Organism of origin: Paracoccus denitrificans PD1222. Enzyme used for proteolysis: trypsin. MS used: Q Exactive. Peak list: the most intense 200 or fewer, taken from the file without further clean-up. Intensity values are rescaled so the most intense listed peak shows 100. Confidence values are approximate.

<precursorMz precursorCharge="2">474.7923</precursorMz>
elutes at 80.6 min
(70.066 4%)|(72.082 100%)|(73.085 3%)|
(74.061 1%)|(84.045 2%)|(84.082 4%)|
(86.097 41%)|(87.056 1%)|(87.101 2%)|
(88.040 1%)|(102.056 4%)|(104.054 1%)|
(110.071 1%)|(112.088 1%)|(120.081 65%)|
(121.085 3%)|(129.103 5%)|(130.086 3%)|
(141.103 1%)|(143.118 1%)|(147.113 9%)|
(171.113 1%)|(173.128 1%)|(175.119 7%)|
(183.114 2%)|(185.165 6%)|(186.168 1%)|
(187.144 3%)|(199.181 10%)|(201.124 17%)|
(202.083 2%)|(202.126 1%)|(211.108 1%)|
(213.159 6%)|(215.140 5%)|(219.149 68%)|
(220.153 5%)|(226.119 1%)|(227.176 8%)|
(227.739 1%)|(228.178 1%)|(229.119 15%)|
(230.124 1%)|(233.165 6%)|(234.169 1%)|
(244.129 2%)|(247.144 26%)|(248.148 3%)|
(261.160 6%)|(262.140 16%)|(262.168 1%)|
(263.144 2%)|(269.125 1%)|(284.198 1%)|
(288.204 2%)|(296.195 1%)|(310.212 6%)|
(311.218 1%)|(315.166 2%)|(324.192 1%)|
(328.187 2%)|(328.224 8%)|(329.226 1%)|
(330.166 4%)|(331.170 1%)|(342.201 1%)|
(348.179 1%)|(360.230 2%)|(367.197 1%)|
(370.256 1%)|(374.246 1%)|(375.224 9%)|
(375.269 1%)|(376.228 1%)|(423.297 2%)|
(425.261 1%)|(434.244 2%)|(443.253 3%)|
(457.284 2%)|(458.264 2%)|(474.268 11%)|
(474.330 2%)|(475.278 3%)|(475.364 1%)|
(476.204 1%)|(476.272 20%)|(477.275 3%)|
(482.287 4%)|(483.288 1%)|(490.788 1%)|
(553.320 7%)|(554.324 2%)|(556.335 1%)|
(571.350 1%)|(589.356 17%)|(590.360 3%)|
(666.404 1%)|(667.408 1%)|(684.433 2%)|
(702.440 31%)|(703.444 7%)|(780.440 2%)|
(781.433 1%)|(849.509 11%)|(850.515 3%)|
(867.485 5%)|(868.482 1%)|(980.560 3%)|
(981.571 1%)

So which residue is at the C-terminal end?
Lysine, i.e. K.

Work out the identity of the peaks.
147.11 (y1), 262.14 (y2), 375.22 (y3), 589.36 (y5), 702.44 (y6), 849.51 (y7), 425.26 (y7++), 247.14 (b2), 360.23 (b3), 129.10 (y1-H2O), 130.09 (y1-NH3), 244.13 (y2-H2O), 458.26 (y4-H2O), 571.35 (y5-H2O), 684.43 (y6-H2O), 219.15 (a2), 187.14 (IT-CO internal), 199.18 (LI-CO internal), 201.12 (LD-CO internal), 215.14 (IT internal), 227.18 (LI internal), 229.12 (LD internal), 233.17 (FL-CO internal), 261.16 (FL internal), 310.21 (LIT-H2O internal), 328.22 (LIT internal), 330.17 (TLD internal), 374.25 (FLI internal), 443.25 (ITLD internal), 72.08 (Imm-V), 74.06 (Imm-T), 84.08 (Imm-K-NH3), 86.10 (Imm-L/I), 88.04 (Imm-D), 120.08 (Imm-F), 73.09 (Imm-V 13C), 87.10 (Imm-L/I 13C), 121.09 (Imm-F 13C), 202.13 (LD-CO internal 13C), 220.15 (a2 13C), 228.18 (LI internal 13C), 230.12 (LD internal 13C), 234.17 (FL-CO internal 13C), 248.15 (b2 13C), 263.14 (y2 13C), 311.22 (LIT-H2O internal 13C), 329.23 (LIT internal 13C), 331.17 (TLD internal 13C), 376.23 (y3 13C), 590.36 (y5 13C), 703.44 (y6 13C), 850.52 (y7 13C)

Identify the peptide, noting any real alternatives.
1. VFLITLDK (confidence 0.99)

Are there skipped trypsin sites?
Missed cleavages: none.